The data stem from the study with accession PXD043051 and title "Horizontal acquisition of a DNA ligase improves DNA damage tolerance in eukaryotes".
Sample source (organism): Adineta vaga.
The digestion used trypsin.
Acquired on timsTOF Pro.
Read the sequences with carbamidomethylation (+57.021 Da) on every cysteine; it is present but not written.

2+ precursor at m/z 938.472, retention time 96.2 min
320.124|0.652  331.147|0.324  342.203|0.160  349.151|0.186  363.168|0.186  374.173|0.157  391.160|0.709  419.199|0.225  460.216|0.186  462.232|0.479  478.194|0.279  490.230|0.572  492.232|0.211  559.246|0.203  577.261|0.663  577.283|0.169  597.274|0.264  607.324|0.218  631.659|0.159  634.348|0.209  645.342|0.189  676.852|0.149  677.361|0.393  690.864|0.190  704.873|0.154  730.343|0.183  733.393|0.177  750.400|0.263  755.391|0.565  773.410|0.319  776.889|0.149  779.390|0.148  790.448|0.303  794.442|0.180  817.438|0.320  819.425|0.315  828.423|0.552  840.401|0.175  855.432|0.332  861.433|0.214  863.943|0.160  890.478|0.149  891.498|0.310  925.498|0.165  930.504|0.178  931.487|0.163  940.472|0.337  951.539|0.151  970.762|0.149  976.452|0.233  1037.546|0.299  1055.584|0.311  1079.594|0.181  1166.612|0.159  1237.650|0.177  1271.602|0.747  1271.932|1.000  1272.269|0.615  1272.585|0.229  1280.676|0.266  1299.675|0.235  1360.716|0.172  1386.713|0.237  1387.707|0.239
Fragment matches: 349.151 y3 +QAM, 597.274 y5 +TF, 976.452 y8 +HEL, 1299.675 y11 +PLL, 1386.713 y12 +S, 320.124 b3 +GFD, 391.160 b4 +A, 490.230 b5 +V, 577.261 b6 +S, 1037.546 b10, 690.864 b13^2 +ELT, 828.423 b15^2 +FQ, 863.943 b16^2 +A, 559.246 b6-18, 755.391 b14-18^2, 819.425 b15-18^2, 855.432 b16-17^2, 363.168 a4, 462.232 a5, 1387.707 y12 isotope
Peptide call: GFDAVSPLLHELTFQAM
Match confidence: 0.99
Runners-up: n/a
Formula: C86H130N20O25S; Calculated mass: 1874.9237 Da; Explained intensity: 40%; Bonds covered: 11 of 16; Residues whose order the peaks leave open: G1-D3, P7-L9, E11-L12